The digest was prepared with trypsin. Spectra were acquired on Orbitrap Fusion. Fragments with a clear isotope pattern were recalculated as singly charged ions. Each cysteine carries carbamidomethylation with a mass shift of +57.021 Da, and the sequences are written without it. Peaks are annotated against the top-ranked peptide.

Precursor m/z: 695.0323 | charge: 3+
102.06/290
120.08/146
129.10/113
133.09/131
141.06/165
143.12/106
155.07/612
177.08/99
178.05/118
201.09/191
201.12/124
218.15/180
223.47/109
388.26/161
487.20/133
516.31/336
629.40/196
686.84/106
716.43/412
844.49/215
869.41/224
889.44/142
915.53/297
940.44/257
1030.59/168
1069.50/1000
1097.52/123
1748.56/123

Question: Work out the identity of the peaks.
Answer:
218.15 → y2 +AK
388.26 → y4 +GL
516.31 → y6 +GA
629.40 → y7 +I
716.43 → y8 +S
844.49 → y9 +Q
915.53 → y10 +A
487.20 → b4
869.41 → b8
940.44 → b9 +A
1069.50 → b10 +E
129.10 → y1-H2O
201.12 → y2-NH3
201.09 → AE internal
102.06 → imm(E)
120.08 → imm(F)

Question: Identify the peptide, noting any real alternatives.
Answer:
* SFDHPVSVAEVAQSIGAGLAK (confidence 99%)

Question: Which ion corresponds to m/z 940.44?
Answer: The ion b9 accounts for m/z 940.44: the first 9 residues (SFDHPVSVA), charge 1+.

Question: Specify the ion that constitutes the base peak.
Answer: The peak at m/z 1069.50 comes from b10, that is, the first 10 residues (SFDHPVSVAE), charge 1+.

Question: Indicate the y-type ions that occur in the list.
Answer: y2, y4, y6, y7, y8, y9 and y10.

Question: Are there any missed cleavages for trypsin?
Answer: Count: 0.